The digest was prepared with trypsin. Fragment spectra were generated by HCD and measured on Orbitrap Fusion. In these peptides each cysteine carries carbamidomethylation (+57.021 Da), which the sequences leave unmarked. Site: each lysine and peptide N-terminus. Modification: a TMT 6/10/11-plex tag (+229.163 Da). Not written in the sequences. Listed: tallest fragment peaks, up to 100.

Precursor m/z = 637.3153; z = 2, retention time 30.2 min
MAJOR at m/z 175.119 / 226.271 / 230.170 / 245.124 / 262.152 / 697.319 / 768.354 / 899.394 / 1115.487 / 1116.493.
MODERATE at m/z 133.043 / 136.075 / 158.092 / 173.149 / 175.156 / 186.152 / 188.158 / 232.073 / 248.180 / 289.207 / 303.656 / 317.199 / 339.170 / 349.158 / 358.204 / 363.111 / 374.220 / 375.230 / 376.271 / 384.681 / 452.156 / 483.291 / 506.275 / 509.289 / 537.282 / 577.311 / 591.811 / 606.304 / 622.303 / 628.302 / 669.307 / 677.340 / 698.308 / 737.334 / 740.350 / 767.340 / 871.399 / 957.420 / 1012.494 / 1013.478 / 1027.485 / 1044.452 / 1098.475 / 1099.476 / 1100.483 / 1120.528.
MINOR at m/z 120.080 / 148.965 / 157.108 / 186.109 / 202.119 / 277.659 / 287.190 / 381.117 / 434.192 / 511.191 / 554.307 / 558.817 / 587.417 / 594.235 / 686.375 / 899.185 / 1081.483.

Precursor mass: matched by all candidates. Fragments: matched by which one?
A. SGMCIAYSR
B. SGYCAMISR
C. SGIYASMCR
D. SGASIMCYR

Final answer: B, SGYCAMISR. Count of matched b and y ions: 6 for A, 14 for B, 4 for C and 4 for D.

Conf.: secure, 99%
Peak assignments: intact tag = 230.170 | b5 = 768.354 | y1 = 175.119 | b6 = 899.394 | b4 = 697.319 | y2-NH3 = 245.124 | y2 = 262.152 | y8 = 957.420 | b3 = 537.282 | y1-NH3 = 158.092 | a6 = 871.399 | b2 = 374.220 | precursor-H2O++ = 628.302 | b1 = 317.199 | imm. C(cam) = 133.043 | internal-CAM = 363.111 | b7 = 1012.494 | y6 = 737.334 | a3 = 509.289 | imm. Y = 136.075 | y3 = 375.230 | y5 = 577.311 | internal-GYCA = 452.156 | internal-CA = 232.073 | a1 = 289.207 | y3-NH3 = 358.204 | y4 = 506.275 | b8-H2O = 1081.483 | y1-H2O = 157.108